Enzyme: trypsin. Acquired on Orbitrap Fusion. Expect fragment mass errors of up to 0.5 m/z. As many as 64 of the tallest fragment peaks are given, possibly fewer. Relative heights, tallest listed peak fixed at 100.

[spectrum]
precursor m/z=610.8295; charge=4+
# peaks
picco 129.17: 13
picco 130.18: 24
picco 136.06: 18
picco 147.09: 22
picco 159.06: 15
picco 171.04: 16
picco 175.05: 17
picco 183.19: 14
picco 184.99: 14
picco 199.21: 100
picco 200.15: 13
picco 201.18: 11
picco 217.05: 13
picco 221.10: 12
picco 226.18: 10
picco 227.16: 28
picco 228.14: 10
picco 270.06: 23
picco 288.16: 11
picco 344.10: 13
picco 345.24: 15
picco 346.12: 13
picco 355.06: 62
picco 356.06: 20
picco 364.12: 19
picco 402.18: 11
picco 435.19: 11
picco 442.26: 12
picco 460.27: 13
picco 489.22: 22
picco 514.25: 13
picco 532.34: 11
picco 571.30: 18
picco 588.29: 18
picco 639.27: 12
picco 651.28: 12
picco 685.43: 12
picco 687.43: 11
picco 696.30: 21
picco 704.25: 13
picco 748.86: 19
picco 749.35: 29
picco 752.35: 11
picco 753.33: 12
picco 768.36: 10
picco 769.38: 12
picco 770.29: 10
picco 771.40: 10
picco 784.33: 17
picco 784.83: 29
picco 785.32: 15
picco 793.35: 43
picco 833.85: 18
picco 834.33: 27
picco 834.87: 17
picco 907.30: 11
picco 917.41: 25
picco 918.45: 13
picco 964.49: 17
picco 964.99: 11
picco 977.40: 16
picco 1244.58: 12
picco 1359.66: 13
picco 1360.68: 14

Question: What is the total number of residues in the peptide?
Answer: Residue count: 22.

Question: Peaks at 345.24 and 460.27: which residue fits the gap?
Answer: Gap: 115.03 | Match: aspartate (D) | Residue mass: 115.03

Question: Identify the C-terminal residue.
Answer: Lysine, i.e. K.

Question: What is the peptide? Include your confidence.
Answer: IIASEFIVAHDLDVDDVKDVVK (99%)

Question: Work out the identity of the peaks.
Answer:
- y1+, 147.09
- a2+, 199.21
- b2+, 227.16
- y3+, 345.24
- y4-H2O+, 442.26
- y4+, 460.27
- b5+, 514.25
- y5-NH3+, 571.30
- y5+, 588.29
- y6+, 687.43
- y13++, 749.35
- b14-H2O++, 753.33
- y14++, 784.83
- y15++, 834.33
- y8+, 917.41
- y8+ 13C, 918.45
- y17++, 964.49
- y11+, 1244.58
- y12+, 1359.66

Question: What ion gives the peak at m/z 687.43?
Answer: The ion at m/z 687.43 is y6+, corresponding to the last 6 residues (VKDVVK), charge 1+.

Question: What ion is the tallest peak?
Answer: The peak at m/z 199.21 is assigned to a2+, which represents the first 2 residues (II), charge 1+, minus CO.

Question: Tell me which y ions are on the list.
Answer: y1, y3, y4, y5, y6, y8, y11, y12, y13, y14, y15 and y17.

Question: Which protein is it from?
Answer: RuBisCO accumulation factor 1 (raf1, Q10XM9), residues 120 to 141.